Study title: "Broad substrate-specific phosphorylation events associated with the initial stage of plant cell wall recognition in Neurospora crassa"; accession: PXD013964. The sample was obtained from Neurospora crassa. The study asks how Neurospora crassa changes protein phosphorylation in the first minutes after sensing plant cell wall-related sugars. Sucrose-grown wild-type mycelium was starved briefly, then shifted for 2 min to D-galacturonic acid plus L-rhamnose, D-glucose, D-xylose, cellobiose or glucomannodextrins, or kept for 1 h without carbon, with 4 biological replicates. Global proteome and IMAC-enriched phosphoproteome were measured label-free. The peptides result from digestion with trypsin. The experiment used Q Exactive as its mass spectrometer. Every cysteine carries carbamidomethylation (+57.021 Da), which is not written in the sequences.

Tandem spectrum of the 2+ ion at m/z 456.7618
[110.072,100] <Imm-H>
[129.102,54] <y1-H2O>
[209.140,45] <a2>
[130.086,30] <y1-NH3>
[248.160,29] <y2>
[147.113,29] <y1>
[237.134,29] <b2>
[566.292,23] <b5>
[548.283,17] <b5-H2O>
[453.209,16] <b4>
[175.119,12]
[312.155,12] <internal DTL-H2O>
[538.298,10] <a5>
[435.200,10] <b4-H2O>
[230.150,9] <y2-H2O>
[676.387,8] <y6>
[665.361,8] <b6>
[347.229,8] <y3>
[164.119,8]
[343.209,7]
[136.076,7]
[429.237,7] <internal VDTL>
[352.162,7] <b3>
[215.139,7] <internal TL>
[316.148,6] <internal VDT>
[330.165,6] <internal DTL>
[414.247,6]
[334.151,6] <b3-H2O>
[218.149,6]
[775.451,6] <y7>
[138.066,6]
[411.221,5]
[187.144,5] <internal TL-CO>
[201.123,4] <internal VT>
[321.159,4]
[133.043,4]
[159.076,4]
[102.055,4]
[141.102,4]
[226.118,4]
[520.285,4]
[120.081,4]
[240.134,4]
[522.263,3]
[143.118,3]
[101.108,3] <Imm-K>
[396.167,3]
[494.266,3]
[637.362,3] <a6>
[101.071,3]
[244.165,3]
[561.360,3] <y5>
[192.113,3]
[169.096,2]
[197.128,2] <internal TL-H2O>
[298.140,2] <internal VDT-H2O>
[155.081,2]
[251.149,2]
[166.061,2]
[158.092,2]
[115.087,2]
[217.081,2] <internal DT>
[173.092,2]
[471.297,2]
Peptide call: HVDTLVTK, 0.99
Calculated monoisotopic mass: 911.5076 Da
Mass error: +1.5 ppm
Explained intensity: 80%
Bond coverage: 7 of 7
Source protein: Phenazine biosynthesis PhzC/PhzF protein (NCU11356, A7UWZ8)
Taxon: Neurospora crassa